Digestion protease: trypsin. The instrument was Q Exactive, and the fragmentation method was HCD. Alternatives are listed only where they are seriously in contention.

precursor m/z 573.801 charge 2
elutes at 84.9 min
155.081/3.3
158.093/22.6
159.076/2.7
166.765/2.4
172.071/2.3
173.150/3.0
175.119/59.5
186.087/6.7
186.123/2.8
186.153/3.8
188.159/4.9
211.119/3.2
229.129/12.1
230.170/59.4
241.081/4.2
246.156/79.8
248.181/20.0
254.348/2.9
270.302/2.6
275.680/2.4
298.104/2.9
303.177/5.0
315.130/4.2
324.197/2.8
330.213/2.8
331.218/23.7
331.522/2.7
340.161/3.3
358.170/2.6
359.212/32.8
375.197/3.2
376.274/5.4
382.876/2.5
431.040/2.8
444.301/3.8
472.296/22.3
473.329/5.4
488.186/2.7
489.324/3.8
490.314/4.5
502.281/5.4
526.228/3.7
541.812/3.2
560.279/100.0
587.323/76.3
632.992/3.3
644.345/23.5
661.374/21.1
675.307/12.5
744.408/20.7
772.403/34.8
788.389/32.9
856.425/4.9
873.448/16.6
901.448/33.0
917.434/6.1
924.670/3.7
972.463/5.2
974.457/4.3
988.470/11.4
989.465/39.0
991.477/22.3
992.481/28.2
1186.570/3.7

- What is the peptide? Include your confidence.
  [TMT6plex]-ELDGQEAR
Estimated confidence: secure

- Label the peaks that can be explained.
  175.12	y_1
246.16	y_2
375.20	y_3
560.28	y_5
675.31	y_6
788.39	y_7
359.21	b_1
472.30	b_2
587.32	b_3
644.35	b_4
772.40	b_5
901.45	b_6
158.09	y_1-NH3
229.13	y_2-NH3
358.17	y_3-NH3
331.22	a_1
444.30	a_2
744.41	a_5
873.45	a_6
186.09	GQ internal
315.13	GQE internal
230.17	whole tag

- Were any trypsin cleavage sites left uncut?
  No missed sites.